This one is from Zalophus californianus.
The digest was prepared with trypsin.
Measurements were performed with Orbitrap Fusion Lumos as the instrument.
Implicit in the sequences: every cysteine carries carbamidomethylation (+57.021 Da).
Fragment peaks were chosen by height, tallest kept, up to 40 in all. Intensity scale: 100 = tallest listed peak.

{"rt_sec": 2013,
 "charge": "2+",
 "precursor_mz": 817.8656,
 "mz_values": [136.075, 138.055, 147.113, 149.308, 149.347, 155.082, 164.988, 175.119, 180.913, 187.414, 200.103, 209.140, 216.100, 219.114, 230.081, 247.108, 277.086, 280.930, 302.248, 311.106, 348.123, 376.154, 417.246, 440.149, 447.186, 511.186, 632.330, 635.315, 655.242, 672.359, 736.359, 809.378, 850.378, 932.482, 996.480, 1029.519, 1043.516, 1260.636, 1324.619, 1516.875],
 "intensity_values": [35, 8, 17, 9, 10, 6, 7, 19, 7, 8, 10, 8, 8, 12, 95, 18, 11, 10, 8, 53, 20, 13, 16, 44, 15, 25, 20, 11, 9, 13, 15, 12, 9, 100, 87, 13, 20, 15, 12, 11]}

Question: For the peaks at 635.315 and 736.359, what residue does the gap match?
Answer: Taking the difference yields 101.044, in agreement with threonine (T), residue mass 101.048.

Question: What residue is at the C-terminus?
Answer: Lysine, symbol K.

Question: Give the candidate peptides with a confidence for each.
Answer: YM(+15.99)EAQPYTAM(+15.99)GNVK, 0.99

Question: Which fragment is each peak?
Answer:
136.075 immonium Y
147.113 y1
247.108 b2-CH4SO
311.106 b2
348.123 internal M(+15.99)EA
417.246 y4
440.149 b3
447.186 b4-CH4SO
511.186 b4
635.315 y6
736.359 y7
932.482 y9-CH4SO
996.480 y9
1324.619 y12